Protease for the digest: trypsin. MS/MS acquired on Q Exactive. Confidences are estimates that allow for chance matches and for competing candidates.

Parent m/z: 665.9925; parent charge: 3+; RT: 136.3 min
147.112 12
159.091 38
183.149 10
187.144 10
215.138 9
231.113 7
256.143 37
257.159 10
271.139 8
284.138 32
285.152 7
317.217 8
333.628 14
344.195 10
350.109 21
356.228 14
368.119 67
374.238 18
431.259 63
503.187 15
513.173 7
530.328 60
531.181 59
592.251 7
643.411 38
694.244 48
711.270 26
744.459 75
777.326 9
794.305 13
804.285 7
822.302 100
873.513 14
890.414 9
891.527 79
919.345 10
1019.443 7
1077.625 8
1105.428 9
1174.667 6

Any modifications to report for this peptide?
Modifications to report: none.

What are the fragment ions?
822.302 b6, 891.527 y9, 744.459 y8, 368.119 b3, 431.259 y5, 530.328 y6, 531.181 b4, 694.244 b5, 643.411 y7, 159.091 imm. W, 256.143 int. PW-CO, 284.138 int. PW, 350.109 b3-H2O, 374.238 y4, 503.187 a4, 873.513 y9-H2O, 356.228 y4-H2O, 794.305 a6, 147.112 y1, 187.144 int. TL-CO, 215.138 int. TL, 1105.428 b8, 271.139 int. VGGG, 317.217 y3, 513.173 b4-H2O, 804.285 b6-H2O, 592.251 int. HYYQ, 285.152 int. GGGI, 1174.667 y11

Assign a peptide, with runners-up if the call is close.
DDHYYQPWFTLVGGGIK, 99%